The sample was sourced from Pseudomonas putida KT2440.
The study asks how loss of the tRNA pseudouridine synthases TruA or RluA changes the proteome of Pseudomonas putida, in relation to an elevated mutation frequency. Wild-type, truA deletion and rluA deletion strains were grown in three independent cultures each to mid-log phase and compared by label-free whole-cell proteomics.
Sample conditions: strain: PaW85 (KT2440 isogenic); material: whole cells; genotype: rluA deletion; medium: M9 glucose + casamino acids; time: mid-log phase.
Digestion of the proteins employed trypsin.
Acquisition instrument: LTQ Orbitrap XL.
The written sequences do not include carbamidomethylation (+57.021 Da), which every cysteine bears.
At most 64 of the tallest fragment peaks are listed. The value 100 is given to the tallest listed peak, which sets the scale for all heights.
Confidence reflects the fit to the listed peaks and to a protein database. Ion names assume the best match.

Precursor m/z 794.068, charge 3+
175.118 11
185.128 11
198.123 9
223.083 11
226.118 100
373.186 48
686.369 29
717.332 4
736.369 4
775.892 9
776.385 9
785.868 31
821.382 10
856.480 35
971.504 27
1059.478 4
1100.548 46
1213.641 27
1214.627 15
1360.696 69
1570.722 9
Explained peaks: 785.868 is y_12++, 185.128 is b_2, 175.118 is y_1, 821.382 is y_13++, 1570.722 is y_12, 1059.478 is y_8, 717.332 is y_5
Hits:
1. LALEQAIAPEWVDQVFEEHR (prob. 90%)
Formula: C108H162N28O33
Calculated monoisotopic mass: 2379.1859 Da
Share of listed intensity explained: 16%
Bonds covered: 6 of 19
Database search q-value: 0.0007
Taxon: Pseudomonas putida
Stretches of unproven order: L1-A2, L3-I7, P9-V12, D13-V15, F16-H19